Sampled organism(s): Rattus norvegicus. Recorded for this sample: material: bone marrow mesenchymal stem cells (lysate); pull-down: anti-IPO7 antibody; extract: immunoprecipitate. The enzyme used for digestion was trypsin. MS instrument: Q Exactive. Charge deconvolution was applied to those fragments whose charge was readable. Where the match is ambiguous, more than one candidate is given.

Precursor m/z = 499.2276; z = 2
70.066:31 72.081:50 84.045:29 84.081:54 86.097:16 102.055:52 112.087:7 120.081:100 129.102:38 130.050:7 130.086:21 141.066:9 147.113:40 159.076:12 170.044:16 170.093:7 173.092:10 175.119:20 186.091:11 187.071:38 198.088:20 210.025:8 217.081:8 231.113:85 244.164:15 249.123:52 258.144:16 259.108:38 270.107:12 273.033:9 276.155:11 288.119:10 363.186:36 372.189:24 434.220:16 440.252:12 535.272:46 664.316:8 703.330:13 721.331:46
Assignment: EFGETASEK [0.99]
Molecular formula: C42H64N10O18 | Theoretical neutral mass: 996.4400 Da | Mass error: +0.6 ppm | Explained intensity: 68% | Cleavages seen: 7 of 8 | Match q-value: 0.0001
What each peak is:
70.066 31 ?
72.081 50 ?
84.045 29 imm(E-H2O)
84.081 54 imm(K-NH3)
86.097 16 ?
102.055 52 a1
112.087 7 ?
120.081 100 imm(F)
129.102 38 y1-H2O
130.050 7 ?
130.086 21 y1-NH3
141.066 9 int AS-H2O
147.113 40 y1
159.076 12 int AS
170.044 16 ?
170.093 7 ?
173.092 10 int TA
175.119 20 ?
186.091 11 ?
187.071 38 int GE
198.088 20 ?
210.025 8 ?
217.081 8 int SE
231.113 85 ?
244.164 15 ?
249.123 52 a2
258.144 16 y2-H2O
259.108 38 b2-H2O
270.107 12 int GET-H2O
273.033 9 ?
276.155 11 y2
288.119 10 int GET
363.186 36 y3
372.189 24 ?
434.220 16 y4
440.252 12 ?
535.272 46 y5
664.316 8 y6
703.330 13 y7-H2O
721.331 46 y7